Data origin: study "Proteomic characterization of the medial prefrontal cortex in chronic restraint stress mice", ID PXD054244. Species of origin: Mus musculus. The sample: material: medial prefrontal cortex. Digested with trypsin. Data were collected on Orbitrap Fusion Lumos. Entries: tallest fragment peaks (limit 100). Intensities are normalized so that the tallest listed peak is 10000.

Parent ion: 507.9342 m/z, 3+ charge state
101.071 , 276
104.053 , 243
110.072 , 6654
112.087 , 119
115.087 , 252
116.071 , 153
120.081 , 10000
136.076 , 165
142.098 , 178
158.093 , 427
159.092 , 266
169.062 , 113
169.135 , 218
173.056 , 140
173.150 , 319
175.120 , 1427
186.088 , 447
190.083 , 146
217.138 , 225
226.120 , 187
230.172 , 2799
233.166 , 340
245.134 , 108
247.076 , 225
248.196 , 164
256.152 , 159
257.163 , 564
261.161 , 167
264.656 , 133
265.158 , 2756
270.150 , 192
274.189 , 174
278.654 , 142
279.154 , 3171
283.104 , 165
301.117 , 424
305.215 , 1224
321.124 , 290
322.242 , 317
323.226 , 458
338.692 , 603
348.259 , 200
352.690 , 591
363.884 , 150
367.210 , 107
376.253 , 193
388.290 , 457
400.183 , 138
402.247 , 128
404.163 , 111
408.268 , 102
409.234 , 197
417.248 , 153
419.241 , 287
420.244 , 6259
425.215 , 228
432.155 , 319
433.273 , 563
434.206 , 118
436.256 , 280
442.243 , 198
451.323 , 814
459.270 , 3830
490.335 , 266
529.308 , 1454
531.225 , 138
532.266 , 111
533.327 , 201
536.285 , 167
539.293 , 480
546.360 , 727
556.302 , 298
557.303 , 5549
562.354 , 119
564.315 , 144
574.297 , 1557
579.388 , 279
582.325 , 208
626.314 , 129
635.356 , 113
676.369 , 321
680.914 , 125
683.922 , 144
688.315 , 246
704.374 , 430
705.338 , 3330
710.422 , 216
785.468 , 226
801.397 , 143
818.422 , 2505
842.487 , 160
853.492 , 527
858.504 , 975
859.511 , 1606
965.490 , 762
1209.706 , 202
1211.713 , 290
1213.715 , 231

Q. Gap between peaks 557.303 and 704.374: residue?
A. Taking the difference yields 147.071, in agreement with phenylalanine (F), residue mass 147.068.

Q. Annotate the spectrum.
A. 175.120: y_1 +R; 274.189: y_2 +V; 402.247: y_3 +Q; 459.270: y_4 +G; 574.297: y_5 +D; 705.338: y_6 +M; 818.422: y_7 +L; 965.490: y_8 +F; 420.244: b_1 +[TMTpro]-D; 557.303: b_2 +H; 279.154: b_2++; 704.374: b_3 +F; 352.690: b_3++; 409.234: b_4++ +L; 532.266: b_6++ +MD; 158.093: y_1-NH3; 257.163: y_2-NH3; 442.243: y_4-NH3; 688.315: y_6-NH3; 801.397: y_7-NH3; 539.293: b_2-H2O; 270.150: b_2-H2O++; 529.308: a_2; 173.056: DG internal; 186.088: GQ internal; 217.138: LM-CO internal; 233.166: FL-CO internal; 245.134: LM internal; 247.076: MD internal; 261.161: FL internal; 301.117: DGQ internal; 400.183: DGQV internal; 432.155: MDGQ internal; 101.071: Q immonium; 104.053: M immonium; 110.072: H immonium; 112.087: R-NH3 immonium; 120.081: F immonium; 305.215: cleaved tag

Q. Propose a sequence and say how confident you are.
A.
- [TMTpro]-DHFLMDGQVR | very high, 99%

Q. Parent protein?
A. Semaphorin-4B (Sema4b, Q62179), residues 412 to 421.

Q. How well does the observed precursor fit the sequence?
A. The calculated m/z comes out at 507.9316, for an error of +5.1 ppm.